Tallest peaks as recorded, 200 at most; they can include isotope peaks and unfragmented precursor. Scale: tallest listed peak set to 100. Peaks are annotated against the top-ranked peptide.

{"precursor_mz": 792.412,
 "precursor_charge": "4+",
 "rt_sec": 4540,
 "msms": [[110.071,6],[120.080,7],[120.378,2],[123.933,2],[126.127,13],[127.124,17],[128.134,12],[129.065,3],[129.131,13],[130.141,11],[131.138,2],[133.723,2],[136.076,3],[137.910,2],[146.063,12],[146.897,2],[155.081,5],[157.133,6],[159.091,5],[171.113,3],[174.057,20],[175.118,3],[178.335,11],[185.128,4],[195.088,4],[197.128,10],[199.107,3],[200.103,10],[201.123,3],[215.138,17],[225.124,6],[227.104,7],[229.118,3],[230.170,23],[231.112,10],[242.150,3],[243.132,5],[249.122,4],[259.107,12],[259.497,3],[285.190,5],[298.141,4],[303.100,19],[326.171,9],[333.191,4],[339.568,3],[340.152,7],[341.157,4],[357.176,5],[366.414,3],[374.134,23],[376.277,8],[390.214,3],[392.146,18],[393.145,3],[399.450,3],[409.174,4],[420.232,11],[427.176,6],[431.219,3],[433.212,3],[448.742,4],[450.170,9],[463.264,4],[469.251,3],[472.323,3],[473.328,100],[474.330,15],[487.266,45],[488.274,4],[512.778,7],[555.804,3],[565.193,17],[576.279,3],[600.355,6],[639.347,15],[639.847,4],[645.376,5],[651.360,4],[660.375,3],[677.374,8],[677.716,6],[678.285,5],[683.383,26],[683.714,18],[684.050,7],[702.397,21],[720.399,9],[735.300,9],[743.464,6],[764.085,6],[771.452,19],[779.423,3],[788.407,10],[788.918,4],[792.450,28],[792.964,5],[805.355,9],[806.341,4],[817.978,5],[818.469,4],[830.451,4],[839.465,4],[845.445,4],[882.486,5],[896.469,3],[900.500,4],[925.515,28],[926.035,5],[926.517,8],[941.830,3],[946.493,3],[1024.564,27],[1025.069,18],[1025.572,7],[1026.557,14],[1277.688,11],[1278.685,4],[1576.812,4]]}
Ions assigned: 376.277 -> y1 +K(+229.16); 473.328 -> y2 +P; 645.376 -> y4 +GD; 702.397 -> y5 +G; 839.465 -> y6 +H; 420.232 -> y6 2+; 896.469 -> y7 +G; 448.742 -> y7 2+; 512.778 -> y9 2+ +GA; 1277.688 -> y12 +PGV; 639.347 -> y12 2+; 817.978 -> y13 2+ +K(+229.16); 925.515 -> y15 2+ +SQ; 1024.564 -> y17 2+ +PT; 683.383 -> y17 3+; 764.085 -> y19 3+ +LE; 830.451 -> y22 3+ +GAA; 174.057 -> b1 +(+42.01)-M; 303.100 -> b2 +E; 450.170 -> b3 +F; 565.193 -> b4 +D; 678.285 -> b5 +L; 735.300 -> b6 +G; 806.341 -> b7 +A; 146.063 -> a1; 129.065 -> internal-GA; 155.081 -> internal-PG; 157.133 -> internal-AL-CO; 171.113 -> internal-LG; 185.128 -> internal-AL; 195.088 -> internal-GH; 199.107 -> internal-PT; 200.103 -> internal-GAA; 201.123 -> internal-DL-CO; 215.138 -> internal-LE-CO; 225.124 -> internal-LE-H2O; 227.104 -> internal-EP; 229.118 -> internal-DL; 242.150 -> internal-LGA; 243.132 -> internal-LE; 357.176 -> internal-DLGA; 374.134 -> internal-EFD-H2O; 392.146 -> internal-EFD; 771.452 -> internal-PTSQK(+229.16); 110.071 -> imm H; 120.080 -> imm F; 230.170 -> whole tag; 126.127 -> tag reporter; 127.124 -> tag reporter; 128.134 -> tag reporter; 129.131 -> tag reporter; 130.141 -> tag reporter; 131.138 -> tag reporter; 393.145 -> internal-EFD iso1; 474.330 -> y2 iso1; 639.847 -> y12 2+ iso1; 683.714 -> y17 3+ iso1; 684.050 -> y17 3+ iso2; 1025.069 -> y17 2+ iso1; 1025.572 -> y17 2+ iso2; 1278.685 -> y12 iso1
Potential peptides:
1. (+42.01)-MEFDLGAALEPTSQK(+229.16)PGVGAGHGGDPK(+229.16) 0.99
Mods: acetylation on the N-terminus, a TMT 6/10/11-plex tag on K15 and a TMT 6/10/11-plex tag on K27; Elemental formula: C133[13C]8H222N34[15N]2O44S; Theoretical neutral mass: 3165.6170 Da; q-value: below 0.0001; From protein: Immortalization up-regulated protein (IMUP, Q9GZP8); Residues: 1-27; Organism: Homo sapiens; Observed mass: 3165.619 Da; Residues whose order the peaks leave open: L9-E10, P11-T12, S13-Q14, P16-V18, G19-A20, G24-D25

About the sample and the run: The sample was sourced from Homo sapiens. Proteins extracted in 8 M urea, reduced, alkylated, trypsin digested 14 h, TMT sixplex labelled, pooled, desalted, HPLC fractionated; nano-LC-MS/MS on Orbitrap Fusion Lumos in data-dependent acquisition. Peptides were produced with trypsin as the protease. Instrument: Orbitrap Fusion Lumos; fragmentation: HCD.